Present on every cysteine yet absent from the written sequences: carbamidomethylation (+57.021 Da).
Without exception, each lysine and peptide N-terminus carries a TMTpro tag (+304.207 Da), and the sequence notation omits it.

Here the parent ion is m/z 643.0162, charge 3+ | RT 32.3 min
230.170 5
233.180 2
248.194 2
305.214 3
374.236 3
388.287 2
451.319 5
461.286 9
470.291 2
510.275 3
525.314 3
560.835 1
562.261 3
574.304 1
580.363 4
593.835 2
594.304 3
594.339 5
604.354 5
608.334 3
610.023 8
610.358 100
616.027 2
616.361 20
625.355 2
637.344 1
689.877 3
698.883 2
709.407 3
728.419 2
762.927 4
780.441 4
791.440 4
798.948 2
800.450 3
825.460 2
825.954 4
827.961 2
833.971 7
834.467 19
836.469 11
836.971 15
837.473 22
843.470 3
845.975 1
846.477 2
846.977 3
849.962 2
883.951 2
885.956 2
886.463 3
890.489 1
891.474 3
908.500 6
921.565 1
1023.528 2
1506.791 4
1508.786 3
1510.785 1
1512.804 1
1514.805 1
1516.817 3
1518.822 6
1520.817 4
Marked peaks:
610.358 precursor-H3PO4+++
461.286 b3-H3PO4++
908.500 y5+
451.319 y1+
780.441 y4+
580.363 y2+
510.275 b3++
305.214 intact tag
891.474 y5-NH3+
525.314 b4-H3PO4++
689.877 b7-H3PO4++
709.407 y3+
625.355 b6-H3PO4++
728.419 y7++
1023.528 y6+
560.835 b5-H3PO4++
574.304 b4++
637.344 precursor-NH3+++
921.565 b3-H3PO4+
890.489 y5-H2O+
Sequences that fit:
  S[+79.9663]KDQAEEK [very strong]
PTMs: phosphorylation on S1 | Formula: C61[13C]21H139N14[15N]6O29P | Calculated mass: 1926.0281 Da | Cleavages seen: 7 of 7 | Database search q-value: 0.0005 | From protein: Serine/arginine-rich splicing factor 4 (SRSF4, Q08170) | Location: 269-276 | Neutral mass: 1926.027 Da

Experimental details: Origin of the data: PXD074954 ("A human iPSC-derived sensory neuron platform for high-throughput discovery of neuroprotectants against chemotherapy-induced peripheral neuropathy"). Material from Homo sapiens was analysed. Sample details: run type: fraction series; extract: Fe-NTA phosphopeptide enrichment; fraction: 19. Enzyme: trypsin. Instrument: Orbitrap Ascend; fragmentation: HCD.